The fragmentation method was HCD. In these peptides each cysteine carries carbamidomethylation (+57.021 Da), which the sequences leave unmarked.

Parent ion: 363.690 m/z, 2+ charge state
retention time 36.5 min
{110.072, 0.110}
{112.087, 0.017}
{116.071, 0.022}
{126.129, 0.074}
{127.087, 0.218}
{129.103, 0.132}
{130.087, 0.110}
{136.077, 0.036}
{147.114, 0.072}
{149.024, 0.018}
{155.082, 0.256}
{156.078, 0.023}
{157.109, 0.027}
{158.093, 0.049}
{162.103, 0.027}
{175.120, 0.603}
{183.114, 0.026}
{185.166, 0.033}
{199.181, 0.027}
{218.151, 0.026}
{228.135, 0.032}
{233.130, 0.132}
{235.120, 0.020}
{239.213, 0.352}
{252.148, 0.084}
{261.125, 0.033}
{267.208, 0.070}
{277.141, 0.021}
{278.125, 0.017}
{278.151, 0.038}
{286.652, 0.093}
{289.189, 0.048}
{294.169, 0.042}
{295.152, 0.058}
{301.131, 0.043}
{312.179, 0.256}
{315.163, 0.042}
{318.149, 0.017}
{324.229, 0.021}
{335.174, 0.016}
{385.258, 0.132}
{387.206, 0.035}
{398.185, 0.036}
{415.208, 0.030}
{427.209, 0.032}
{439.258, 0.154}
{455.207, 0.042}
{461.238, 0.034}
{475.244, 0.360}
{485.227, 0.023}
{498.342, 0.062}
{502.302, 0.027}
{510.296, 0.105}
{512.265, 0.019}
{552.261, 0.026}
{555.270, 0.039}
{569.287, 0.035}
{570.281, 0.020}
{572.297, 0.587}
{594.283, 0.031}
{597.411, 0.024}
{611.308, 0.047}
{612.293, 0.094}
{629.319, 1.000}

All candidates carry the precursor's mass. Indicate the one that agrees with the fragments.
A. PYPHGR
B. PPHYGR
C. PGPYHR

Choice C (PGPYHR). Count of matched b and y ions: 5 for A, 4 for B and 9 for C.

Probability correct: 0.99
Ion assignments: 110.072 immonium H; 112.087 immonium R-17; 127.087 a2; 136.077 immonium Y; 155.082 b2; 157.109 y1-18; 158.093 y1-17; 175.120 y1; 233.130 internal-PY-28; 261.125 internal-PY; 286.652 y4(2+); 294.169 y2-18; 295.152 y2-17; 301.131 internal-YH; 312.179 y2; 315.163 y5(2+); 318.149 internal-GPY; 398.185 internal-PYH; 455.207 internal-GPYH; 475.244 y3; 552.261 b5; 555.270 y4-17; 572.297 y4; 612.293 y5-17; 629.319 y5